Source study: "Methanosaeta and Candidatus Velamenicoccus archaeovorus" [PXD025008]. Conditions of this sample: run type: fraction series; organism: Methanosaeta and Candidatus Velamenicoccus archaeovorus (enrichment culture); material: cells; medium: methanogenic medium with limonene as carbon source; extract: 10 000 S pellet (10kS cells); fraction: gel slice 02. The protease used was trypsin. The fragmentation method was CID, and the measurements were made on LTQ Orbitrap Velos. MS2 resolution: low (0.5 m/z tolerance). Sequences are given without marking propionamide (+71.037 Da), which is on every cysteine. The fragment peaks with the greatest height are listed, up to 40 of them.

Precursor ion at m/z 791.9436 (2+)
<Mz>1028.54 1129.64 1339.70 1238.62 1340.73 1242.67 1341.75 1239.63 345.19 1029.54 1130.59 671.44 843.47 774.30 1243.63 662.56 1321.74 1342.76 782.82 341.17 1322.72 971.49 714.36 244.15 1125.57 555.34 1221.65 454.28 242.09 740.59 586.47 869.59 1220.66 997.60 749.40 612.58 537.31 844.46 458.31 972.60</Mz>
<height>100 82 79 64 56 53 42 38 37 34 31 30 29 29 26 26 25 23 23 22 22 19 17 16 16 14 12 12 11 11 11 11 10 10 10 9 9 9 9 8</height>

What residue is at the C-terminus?
Lysine, written K.

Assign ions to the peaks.
242.09 [b2+], 244.15 [y2+], 341.17 [b3+], 345.19 [y3+], 454.28 [b4+], 458.31 [y4+], 537.31 [b5-H2O+], 555.34 [b5+], 586.47 [y5+], 662.56 [y12-H2O++], 671.44 [y12++], 714.36 [y6+], 782.82 [p-H2O++], 843.47 [y7+], 844.46 [y7+ iso1], 869.59 [b8+], 971.49 [y8+], 972.60 [y8+ iso1], 997.60 [b9+], 1028.54 [y9+], 1029.54 [y9+ iso1], 1125.57 [b10+], 1129.64 [y10+], 1130.59 [y10+ iso1], 1220.66 [b11-H2O+], 1221.65 [b11-NH3+], 1238.62 [b11+], 1239.63 [b11+ iso1], 1242.67 [y11+], 1243.63 [y11+ iso1], 1321.74 [b12-H2O+], 1339.70 [b12+], 1340.73 [b12+ iso1], 1341.75 [y12+], 1342.76 [y12+ iso1]

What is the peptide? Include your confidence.
IQVLTGQEQQLTPK 99%

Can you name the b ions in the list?
b2, b3, b4, b5, b8, b9, b10, b11 and b12.

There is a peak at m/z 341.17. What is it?
mz=341.17; ion=b3+; description=the first 3 residues (IQV), charge 1+

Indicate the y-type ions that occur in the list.
y2, y3, y4, y5, y6, y7, y8, y9, y10, y11 and y12.

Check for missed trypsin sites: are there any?
No.